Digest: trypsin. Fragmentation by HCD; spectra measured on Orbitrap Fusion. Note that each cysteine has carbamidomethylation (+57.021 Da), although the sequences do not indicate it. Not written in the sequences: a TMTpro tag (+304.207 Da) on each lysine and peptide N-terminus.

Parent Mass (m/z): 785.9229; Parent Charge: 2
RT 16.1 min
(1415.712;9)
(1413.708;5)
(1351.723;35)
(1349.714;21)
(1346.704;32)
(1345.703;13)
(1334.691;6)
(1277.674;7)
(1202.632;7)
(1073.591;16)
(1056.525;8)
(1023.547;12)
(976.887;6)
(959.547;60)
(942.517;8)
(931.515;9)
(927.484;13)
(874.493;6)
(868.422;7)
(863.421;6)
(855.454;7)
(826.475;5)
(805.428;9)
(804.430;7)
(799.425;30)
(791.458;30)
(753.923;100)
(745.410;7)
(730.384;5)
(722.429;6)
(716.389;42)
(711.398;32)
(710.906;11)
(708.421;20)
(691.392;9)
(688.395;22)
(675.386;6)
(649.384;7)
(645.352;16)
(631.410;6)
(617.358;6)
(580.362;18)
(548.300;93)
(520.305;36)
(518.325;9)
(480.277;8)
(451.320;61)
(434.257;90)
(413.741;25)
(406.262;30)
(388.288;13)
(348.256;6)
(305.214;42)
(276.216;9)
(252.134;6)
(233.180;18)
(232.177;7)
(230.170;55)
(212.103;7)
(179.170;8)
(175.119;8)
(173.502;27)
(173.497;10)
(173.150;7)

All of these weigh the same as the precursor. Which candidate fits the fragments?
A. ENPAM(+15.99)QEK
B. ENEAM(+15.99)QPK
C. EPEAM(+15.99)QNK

A, which is ENPAM(+15.99)QEK.

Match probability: 99%
Peak assignments: 305.214 (whole tag), 406.262 (a1), 434.257 (b1), 451.320 (y1), 520.305 (a2), 548.300 (b2), 580.362 (y2), 617.358 (a3), 645.352 (b3), 688.395 (a4), 691.392 (y3-NH3), 708.421 (y3), 716.389 (b4), 753.923 (precursor-CH4SO++), 791.458 (y4-CH4SO), 799.425 (b5-CH4SO), 855.454 (y4), 863.421 (b5), 927.484 (b6-CH4SO), 959.547 (y6-CH4SO), 1023.547 (y6), 1056.525 (b7-CH4SO), 1073.591 (y7-CH4SO)